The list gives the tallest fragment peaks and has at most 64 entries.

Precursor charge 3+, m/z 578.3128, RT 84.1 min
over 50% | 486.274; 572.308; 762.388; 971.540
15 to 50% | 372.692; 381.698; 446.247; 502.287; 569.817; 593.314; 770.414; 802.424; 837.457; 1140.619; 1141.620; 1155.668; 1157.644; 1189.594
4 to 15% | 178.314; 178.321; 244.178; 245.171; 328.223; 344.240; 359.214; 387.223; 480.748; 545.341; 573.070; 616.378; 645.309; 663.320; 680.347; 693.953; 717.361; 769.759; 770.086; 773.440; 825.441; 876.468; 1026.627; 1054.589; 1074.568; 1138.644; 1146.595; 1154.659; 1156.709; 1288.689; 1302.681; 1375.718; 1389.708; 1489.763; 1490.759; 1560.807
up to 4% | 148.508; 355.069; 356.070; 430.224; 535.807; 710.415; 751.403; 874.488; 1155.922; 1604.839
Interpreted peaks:
  572.308 parent-H2O 3+
  486.274 y9 2+
  971.540 y9
  762.388 b7
  372.692 b7-H2O 2+
  802.424 c15 2+
  381.698 b7 2+
  1189.594 c11
  1141.620 z11
  1157.644 y11
  593.314 c5
  446.247 c4
  1140.619 y11-NH3
  1490.759 c14
  359.214 c3
  1288.689 z12
  1375.718 z13
  1074.568 c10
  663.320 b6
  773.440 y7
  1389.708 c13
  680.347 c6
  480.748 b9 2+
  545.341 z5
  1489.763 z14
  1054.589 z10
  1560.807 z15
  245.171 c2
  1302.681 c12
  645.309 b6-H2O
  876.468 c8
  387.223 y7 2+
  244.178 z2
  535.807 y10 2+
  874.488 y8
  430.224 b8 2+
Putative peptide: RANSFSVPTPDLSTLK
Match confidence: 0.99
Modified residues: none; Precursor error: +0.6 ppm; Bond coverage: 15 of 15; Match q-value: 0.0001; Observed mass: 1731.917 Da; Order not fixed by the main ion series: none

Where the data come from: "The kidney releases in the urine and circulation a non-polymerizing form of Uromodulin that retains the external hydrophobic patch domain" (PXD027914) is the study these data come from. The sample: organism: Homo sapiens; method: Orbitrap Fusion Lumos, trypsin digest, EThcD. The proteins were cleaved with trypsin. Frag. method: EThcD.